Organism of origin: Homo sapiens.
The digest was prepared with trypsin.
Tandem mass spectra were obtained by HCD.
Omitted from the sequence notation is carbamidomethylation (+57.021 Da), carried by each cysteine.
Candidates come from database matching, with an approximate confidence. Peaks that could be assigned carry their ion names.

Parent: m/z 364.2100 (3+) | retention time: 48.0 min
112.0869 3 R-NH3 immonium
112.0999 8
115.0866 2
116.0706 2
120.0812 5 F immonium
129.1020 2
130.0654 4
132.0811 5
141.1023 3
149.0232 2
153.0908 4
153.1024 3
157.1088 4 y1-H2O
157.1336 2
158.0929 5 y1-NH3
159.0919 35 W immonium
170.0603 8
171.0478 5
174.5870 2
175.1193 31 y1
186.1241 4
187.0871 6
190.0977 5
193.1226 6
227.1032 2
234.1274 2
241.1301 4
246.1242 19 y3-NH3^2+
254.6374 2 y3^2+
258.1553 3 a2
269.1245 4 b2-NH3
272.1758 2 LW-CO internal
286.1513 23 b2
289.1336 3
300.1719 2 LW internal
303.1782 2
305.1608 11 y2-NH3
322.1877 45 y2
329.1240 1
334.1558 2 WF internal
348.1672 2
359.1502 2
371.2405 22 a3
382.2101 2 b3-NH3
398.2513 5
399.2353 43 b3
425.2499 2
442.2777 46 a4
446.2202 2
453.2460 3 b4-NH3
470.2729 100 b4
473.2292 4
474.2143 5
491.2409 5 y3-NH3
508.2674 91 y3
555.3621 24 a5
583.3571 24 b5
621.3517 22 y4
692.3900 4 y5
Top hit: REIALWFR (prob. 99%)
Modified residues: none
Elemental formula: C52H79N15O11
Theoretical neutral mass: 1089.6083 Da
Cleavages seen: 6 of 7
Neutral mass: 1089.608 Da
Residues the ladder does not order: R1-E2